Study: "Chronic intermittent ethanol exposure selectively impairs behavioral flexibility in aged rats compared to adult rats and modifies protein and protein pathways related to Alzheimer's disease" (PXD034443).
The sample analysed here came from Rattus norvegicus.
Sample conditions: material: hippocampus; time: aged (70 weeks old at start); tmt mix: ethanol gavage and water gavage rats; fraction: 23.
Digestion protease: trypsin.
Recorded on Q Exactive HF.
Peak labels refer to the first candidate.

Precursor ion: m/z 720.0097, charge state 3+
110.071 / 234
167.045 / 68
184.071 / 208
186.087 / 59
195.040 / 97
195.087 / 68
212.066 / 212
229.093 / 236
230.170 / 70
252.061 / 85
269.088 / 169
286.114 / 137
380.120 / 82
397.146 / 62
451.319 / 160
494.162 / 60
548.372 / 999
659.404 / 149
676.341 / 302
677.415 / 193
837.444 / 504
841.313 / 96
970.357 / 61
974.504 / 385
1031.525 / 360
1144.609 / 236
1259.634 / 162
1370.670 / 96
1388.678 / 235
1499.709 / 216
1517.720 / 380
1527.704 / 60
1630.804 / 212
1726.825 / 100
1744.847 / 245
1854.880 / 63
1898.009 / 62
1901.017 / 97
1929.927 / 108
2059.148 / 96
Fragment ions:
110.071 → immonium H
186.087 → GQ internal
195.087 → GH internal
212.066 → b2-NH3
229.093 → b2
269.088 → b3-NH3
286.114 → b3
397.146 → b4-NH3
451.319 → y1
548.372 → y2
659.404 → y3-H2O
677.415 → y3
837.444 → y4
974.504 → y5
1031.525 → y6
1144.609 → y7
1259.634 → y8
1370.670 → y9-H2O
1388.678 → y9
1499.709 → y10-H2O
1517.720 → y10
1630.804 → y11
1726.825 → y12-H2O
1744.847 → y12
1854.880 → y13-H2O
1929.927 → y14
Proposed peptide: NNGQNLEEDLGHC(+57.02)EPK(+304.21) [almost certain, 99%]
Mass error: -0.4 ppm; Bond coverage: 14 of 15; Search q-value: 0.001; Protein match: GrpE protein homolog 1, mitochondrial (Grpel1, P97576); Location: 35-50; Organism: Rattus norvegicus; Precursor neutral mass: 2157.007 Da; Residues the ladder does not order: none